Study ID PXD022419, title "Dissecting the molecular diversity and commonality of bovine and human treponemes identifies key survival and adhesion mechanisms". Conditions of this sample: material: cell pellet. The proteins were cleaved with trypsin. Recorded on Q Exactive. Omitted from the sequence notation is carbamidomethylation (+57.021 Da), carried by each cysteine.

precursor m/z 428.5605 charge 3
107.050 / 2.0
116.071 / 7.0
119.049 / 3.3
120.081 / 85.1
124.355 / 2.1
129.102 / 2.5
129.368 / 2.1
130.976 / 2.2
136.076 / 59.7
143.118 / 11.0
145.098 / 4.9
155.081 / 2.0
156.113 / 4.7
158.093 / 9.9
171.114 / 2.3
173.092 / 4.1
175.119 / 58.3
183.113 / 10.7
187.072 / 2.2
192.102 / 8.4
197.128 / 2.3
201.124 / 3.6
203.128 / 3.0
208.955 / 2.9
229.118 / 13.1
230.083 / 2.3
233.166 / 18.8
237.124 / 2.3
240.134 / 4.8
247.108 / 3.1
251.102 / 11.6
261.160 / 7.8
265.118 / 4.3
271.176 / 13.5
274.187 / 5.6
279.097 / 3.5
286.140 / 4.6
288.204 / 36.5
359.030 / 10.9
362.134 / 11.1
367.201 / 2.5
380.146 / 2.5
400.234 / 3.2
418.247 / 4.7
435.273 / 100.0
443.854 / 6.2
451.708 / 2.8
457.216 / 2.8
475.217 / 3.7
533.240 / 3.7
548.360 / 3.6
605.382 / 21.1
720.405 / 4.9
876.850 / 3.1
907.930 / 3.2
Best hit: LDYTADGLFLR (firm)
PTMs: none | Molecular formula: C59H90N14O18 | Calculated mass: 1282.6558 Da | Error: +3.0 ppm | Intensity explained: 83% | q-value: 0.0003 | Source protein: PpiC domain-containing protein (HMPREF9195_01846, A0AA87TEE2) | Protein positions: 50-60
Peak assignments:
107.050 / 2.0 unassigned
116.071 / 7.0 unassigned
119.049 / 3.3 unassigned
120.081 / 85.1 F immonium
124.355 / 2.1 unassigned
129.102 / 2.5 unassigned
129.368 / 2.1 unassigned
130.976 / 2.2 unassigned
136.076 / 59.7 Y immonium
143.118 / 11.0 GL-CO internal
145.098 / 4.9 TA-CO internal
155.081 / 2.0 TA-H2O internal
156.113 / 4.7 unassigned
158.093 / 9.9 y1-NH3
171.114 / 2.3 GL internal
173.092 / 4.1 TA internal
175.119 / 58.3 y1
183.113 / 10.7 unassigned
187.072 / 2.2 AD internal
192.102 / 8.4 unassigned
197.128 / 2.3 unassigned
201.124 / 3.6 a2
203.128 / 3.0 unassigned
208.955 / 2.9 unassigned
229.118 / 13.1 b2
230.083 / 2.3 unassigned
233.166 / 18.8 LF-CO internal
237.124 / 2.3 YT-CO internal
240.134 / 4.8 unassigned
247.108 / 3.1 YT-H2O internal
251.102 / 11.6 DY-CO internal
261.160 / 7.8 LF internal
265.118 / 4.3 YT internal
271.176 / 13.5 y2-NH3
274.187 / 5.6 unassigned
279.097 / 3.5 DY internal
286.140 / 4.6 DGL internal
288.204 / 36.5 y2
359.030 / 10.9 unassigned
362.134 / 11.1 DYT-H2O internal
367.201 / 2.5 unassigned
380.146 / 2.5 DYT internal
400.234 / 3.2 unassigned
418.247 / 4.7 y3-NH3
435.273 / 100.0 y3
443.854 / 6.2 unassigned
451.708 / 2.8 unassigned
457.216 / 2.8 unassigned
475.217 / 3.7 b4-H2O
533.240 / 3.7 unassigned
548.360 / 3.6 y4
605.382 / 21.1 y5
720.405 / 4.9 y6
876.850 / 3.1 unassigned
907.930 / 3.2 unassigned